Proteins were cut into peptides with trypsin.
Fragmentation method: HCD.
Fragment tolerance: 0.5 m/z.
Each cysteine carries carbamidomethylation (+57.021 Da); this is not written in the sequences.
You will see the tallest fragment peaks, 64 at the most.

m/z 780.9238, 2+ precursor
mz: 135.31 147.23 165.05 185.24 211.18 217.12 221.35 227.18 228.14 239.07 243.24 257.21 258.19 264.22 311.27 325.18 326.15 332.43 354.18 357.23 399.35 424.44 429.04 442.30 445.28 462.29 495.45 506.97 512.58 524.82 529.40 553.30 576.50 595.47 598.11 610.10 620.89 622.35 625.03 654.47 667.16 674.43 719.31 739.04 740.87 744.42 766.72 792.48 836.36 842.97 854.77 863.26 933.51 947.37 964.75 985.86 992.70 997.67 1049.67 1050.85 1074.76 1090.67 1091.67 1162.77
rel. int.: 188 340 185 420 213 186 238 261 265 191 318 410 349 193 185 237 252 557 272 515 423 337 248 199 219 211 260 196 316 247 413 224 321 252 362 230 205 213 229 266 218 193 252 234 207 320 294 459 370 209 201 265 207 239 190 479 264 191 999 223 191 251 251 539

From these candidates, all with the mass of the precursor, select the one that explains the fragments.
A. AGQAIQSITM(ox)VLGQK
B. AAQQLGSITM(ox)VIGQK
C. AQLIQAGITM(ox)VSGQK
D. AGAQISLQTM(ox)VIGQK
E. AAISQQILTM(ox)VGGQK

B, AAQQLGSITM(ox)VIGQK.

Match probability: 99%
Fragment ions:
- y_1, 147.23
- y_3, 332.43
- y_4, 445.28
- y_7, 792.48
- y_9, 992.70
- y_10, 1049.67
- y_11, 1162.77
- b_4, 399.35
- b_5, 512.58
- y_2-H2O, 257.21
- y_6-NH3, 674.43
- b_5-NH3, 495.45
- a_3, 243.24
- y_10 isotope, 1050.85